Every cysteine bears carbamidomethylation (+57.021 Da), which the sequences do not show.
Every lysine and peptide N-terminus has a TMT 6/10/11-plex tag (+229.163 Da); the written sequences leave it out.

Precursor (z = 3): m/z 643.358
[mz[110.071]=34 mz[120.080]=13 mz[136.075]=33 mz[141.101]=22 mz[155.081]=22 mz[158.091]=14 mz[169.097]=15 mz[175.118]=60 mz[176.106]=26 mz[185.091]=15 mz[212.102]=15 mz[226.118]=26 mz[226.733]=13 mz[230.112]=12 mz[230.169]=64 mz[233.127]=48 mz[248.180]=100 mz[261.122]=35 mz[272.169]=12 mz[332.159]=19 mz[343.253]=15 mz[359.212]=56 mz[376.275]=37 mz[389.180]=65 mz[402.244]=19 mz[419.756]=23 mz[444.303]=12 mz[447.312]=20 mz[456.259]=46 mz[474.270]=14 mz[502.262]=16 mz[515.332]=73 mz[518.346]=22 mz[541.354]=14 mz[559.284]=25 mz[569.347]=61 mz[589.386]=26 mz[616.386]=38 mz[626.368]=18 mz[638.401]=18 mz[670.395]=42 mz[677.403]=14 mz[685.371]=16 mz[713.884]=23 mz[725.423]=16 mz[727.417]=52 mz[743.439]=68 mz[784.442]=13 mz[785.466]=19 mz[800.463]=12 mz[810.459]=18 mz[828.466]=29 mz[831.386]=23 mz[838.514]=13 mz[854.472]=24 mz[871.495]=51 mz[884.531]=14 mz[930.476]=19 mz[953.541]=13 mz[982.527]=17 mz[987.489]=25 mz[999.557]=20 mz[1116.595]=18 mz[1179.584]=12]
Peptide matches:
1) EPLTGTTQQVEIQVR	confident, 99%
Mods: only the fixed ones | Molecular formula: C80[13C]4H143N22[15N]O28 | Theoretical neutral mass: 1927.0577 Da | Intensity explained: 42%
Fragment assignments: y1 (175.118) | y3 (402.244) | y4 (515.332) | y6 (743.439) | y7 (871.495) | y8 (999.557) | b1 (359.212) | b2 (456.259) | b3 (569.347) | b4 (670.395) | b5 (727.417) | b6 (828.466) | y1-17 (158.091) | y6-18 (725.423) | y7-17 (854.472) | y8-17 (982.527) | b6-18 (810.459) | a3 (541.354) | a6 (800.463) | intact tag (230.169)

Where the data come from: Sample species: Arabidopsis thaliana. Sample details: material: whole seedlings. The proteins were cleaved with trypsin. Peptides were fragmented with HCD and the spectra were recorded on Q Exactive.